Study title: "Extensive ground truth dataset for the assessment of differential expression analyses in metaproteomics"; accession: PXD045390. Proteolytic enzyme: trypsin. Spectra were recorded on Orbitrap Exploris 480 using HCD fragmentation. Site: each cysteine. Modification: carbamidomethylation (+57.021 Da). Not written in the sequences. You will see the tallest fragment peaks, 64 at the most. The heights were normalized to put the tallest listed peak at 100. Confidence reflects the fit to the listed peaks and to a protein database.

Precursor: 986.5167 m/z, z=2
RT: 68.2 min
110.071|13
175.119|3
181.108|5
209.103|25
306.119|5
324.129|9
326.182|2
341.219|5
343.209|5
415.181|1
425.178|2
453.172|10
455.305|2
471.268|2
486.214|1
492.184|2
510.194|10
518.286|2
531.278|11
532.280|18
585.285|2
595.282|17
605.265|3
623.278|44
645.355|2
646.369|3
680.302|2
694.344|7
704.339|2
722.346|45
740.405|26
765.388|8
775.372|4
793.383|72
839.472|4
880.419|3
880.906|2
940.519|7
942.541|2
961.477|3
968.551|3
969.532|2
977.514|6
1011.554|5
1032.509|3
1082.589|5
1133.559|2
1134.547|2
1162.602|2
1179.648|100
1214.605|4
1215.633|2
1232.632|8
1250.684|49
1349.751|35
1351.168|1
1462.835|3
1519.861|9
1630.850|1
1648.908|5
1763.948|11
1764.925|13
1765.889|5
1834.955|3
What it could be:
  HADEGIVAPAATVPATGAPAR [secure]
Chemical formula: C85H138N26O28
Precursor mass error: +0.7 ppm
Share of listed intensity explained: 85%
Bonds covered: 16 of 20
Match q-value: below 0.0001
Measured neutral mass: 1971.019 Da
Ions assigned: 110.071 is H immonium | 175.119 is y1 | 181.108 is a2 | 209.103 is b2 | 306.119 is b3-H2O | 324.129 is b3 | 326.182 is y3-NH3 | 341.219 is internal-GIVA | 343.209 is y3 | 415.181 is internal-DEGI | 425.178 is a4 | 453.172 is b4 | 471.268 is y5 | 492.184 is b5-H2O | 510.194 is b5 | 595.282 is a6 | 605.265 is b6-H2O | 623.278 is b6 | 704.339 is b7-H2O | 722.346 is b7 | 740.405 is y8 | 765.388 is a8 | 775.372 is b8-H2O | 793.383 is b8 | 839.472 is y9 | 940.519 is y10 | 961.477 is b10 | 977.514 is p-H2O++ | 1011.554 is y11 | 1032.509 is b11 | 1082.589 is y12 | 1133.559 is b12 | 1179.648 is y13 | 1214.605 is b13-H2O | 1232.632 is b13 | 1250.684 is y14 | 1349.751 is y15 | 1462.835 is y16 | 1519.861 is y17 | 1648.908 is y18 | 1834.955 is y20